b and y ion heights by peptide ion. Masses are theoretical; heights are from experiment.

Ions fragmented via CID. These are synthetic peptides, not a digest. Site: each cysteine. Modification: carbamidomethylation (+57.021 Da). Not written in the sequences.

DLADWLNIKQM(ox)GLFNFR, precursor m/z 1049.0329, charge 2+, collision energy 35
300.155:8 [b3]
322.187:28 [y2]
415.182:78 [b4]
436.230:100 [y3]
535.287:3 [b9²⁺]
578.800:8 [y9²⁺]
583.299:207 [y4]
599.317:21 [b10²⁺]
601.262:117 [b5]
692.364:94 [y11²⁺]
696.383:99 [y5]
714.346:130 [b6]
753.404:239 [y6]
828.389:106 [b7]
831.421:4 [b14²⁺]
841.945:999 [y13²⁺]
888.443:9 [b15²⁺]
899.459:123 [y14²⁺]
900.440:249 [y7]
934.977:147 [y15²⁺]
941.473:301 [b8]
961.977:12 [b16²⁺]
991.519:414 [y16²⁺]
1028.498:419 [y8]
1069.568:21 [b9]
1156.593:457 [y9]
1197.626:117 [b10]
1269.677:140 [y10]
1344.662:47 [b11]
1383.720:385 [y11]
1401.683:10 [b12]
1496.804:108 [y12]
1514.767:27 [b13]
1661.836:21 [b14]
1682.884:13 [y13]
1775.879:20 [b15]
1797.911:10 [y14]
1868.948:1 [y15]
1922.947:18 [b16]

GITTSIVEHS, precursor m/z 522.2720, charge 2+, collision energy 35
171.113:161 [b2]
243.109:108 [y2]
272.160:211 [b3]
336.172:15 [y6²⁺]
372.151:291 [y3]
373.208:120 [b4]
437.219:804 [y8²⁺]
460.240:204 [b5]
469.751:934 [b9²⁺]
471.220:999 [y4]
493.761:328 [y9²⁺]
573.324:449 [b6]
584.304:564 [y5]
671.336:607 [y6]
672.393:340 [b7]
772.384:470 [y7]
801.435:102 [b8]
873.431:872 [y8]
938.494:93 [b9]
986.515:1 [y9]

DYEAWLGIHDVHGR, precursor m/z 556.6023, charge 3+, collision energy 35
175.119:1 [y1]
185.103:3 [y3²⁺]
232.140:4 [y2]
234.638:12 [y4²⁺]
279.098:98 [b2]
292.151:1 [y5²⁺]
360.680:25 [y6²⁺]
369.199:14 [y3]
408.140:65 [b3]
417.222:14 [y7²⁺]
445.733:189 [y8²⁺]
468.268:10 [y4]
479.177:44 [b4]
502.275:120 [y9²⁺]
543.256:1 [b9²⁺]
583.295:11 [y5]
595.315:352 [y10²⁺]
600.770:5 [b10²⁺]
630.833:617 [y11²⁺]
650.304:5 [b11²⁺]
665.257:27 [b5]
695.355:999 [y12²⁺]
718.833:4 [b12²⁺]
720.354:21 [y6]
747.344:1 [b13²⁺]
776.886:3 [y13²⁺]
778.341:29 [b6]
833.438:3 [y7]
835.362:5 [b7]
890.459:8 [y8]
948.446:3 [b8]
1003.543:2 [y9]
1085.505:1 [b9]
1200.532:5 [b10]
1299.600:1 [b11]

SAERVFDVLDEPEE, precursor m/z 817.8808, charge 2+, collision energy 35
277.103:21 [y2]
288.119:1 [b3]
374.156:604 [y3]
403.196:1 [b7²⁺]
444.220:24 [b4]
503.198:94 [y4]
509.272:4 [b9²⁺]
543.289:46 [b5]
566.785:13 [b10²⁺]
618.225:115 [y5]
631.307:21 [b11²⁺]
674.325:4 [y11²⁺]
679.833:35 [b12²⁺]
690.357:165 [b6]
731.309:414 [y6]
738.846:25 [y12²⁺]
744.354:214 [b13²⁺]
774.365:16 [y13²⁺]
805.384:79 [b7]
830.378:45 [y7]
904.452:607 [b8]
945.405:91 [y8]
1017.536:455 [b9]
1092.473:41 [y9]
1132.563:272 [b10]
1191.542:13 [y10]
1261.606:999 [b11]
1347.643:4 [y11]
1358.659:11 [b12]
1476.685:2 [y12]
1487.701:8 [b13]

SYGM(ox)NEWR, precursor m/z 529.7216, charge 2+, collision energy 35
175.119:44 [y1]
251.103:166 [b2]
308.124:37 [b3]
361.198:201 [y2]
376.163:9 [y5²⁺]
404.674:152 [y6²⁺]
455.159:56 [b4]
486.206:140 [y7²⁺]
490.241:54 [y3]
569.202:13 [b5]
604.284:162 [y4]
698.245:60 [b6]
751.319:62 [y5]
808.341:999 [y6]
884.324:28 [b7]
971.404:2 [y7]

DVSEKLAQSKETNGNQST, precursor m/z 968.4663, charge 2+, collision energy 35
302.135:14 [b3]
335.156:14 [y3]
431.177:66 [b4]
449.199:30 [y4]
479.746:6 [b9²⁺]
489.728:12 [y9²⁺]
506.221:41 [y5]
533.244:12 [y10²⁺]
559.272:114 [b5]
597.273:11 [y11²⁺]
608.314:14 [b11²⁺]
620.263:81 [y6]
632.792:40 [y12²⁺]
672.356:537 [b6]
689.334:13 [y13²⁺]
715.860:122 [b13²⁺]
721.311:233 [y7]
743.393:549 [b7]
744.370:276 [b14²⁺]
753.381:231 [y14²⁺]
801.392:212 [b15²⁺]
817.903:132 [y15²⁺]
850.354:194 [y8]
861.419:307 [y16²⁺]
865.421:532 [b16²⁺]
871.452:536 [b8]
908.937:400 [b17²⁺]
910.953:999 [y17²⁺]
958.484:232 [b9]
978.449:165 [y9]
1065.481:778 [y10]
1086.579:477 [b10]
1193.539:304 [y11]
1215.622:278 [b11]
1264.576:698 [y12]
1316.669:266 [b12]
1377.661:322 [y13]
1430.712:299 [b13]
1487.734:98 [b14]
1505.755:33 [y14]
1601.777:97 [b15]
1634.798:4 [y15]
1721.830:4 [y16]

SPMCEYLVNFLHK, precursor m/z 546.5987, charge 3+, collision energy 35
185.092:44 [b2]
199.132:25 [y3²⁺]
272.666:13 [y4²⁺]
284.172:76 [y2]
316.133:29 [b3]
329.687:95 [y5²⁺]
379.221:110 [y6²⁺]
397.256:90 [y3]
435.763:53 [y7²⁺]
476.163:45 [b4]
517.295:48 [y8²⁺]
544.324:1 [y4]
581.816:85 [y9²⁺]
605.206:78 [b5]
658.367:566 [y5]
661.832:546 [y10²⁺]
727.352:999 [y11²⁺]
746.342:145 [b12²⁺]
757.436:272 [y6]
768.269:260 [b6]
775.878:66 [y12²⁺]
870.520:65 [y7]
881.353:290 [b7]
980.422:46 [b8]
1033.583:31 [y8]
1094.464:20 [b9]
1162.625:22 [y9]
1241.533:5 [b10]
1354.617:10 [b11]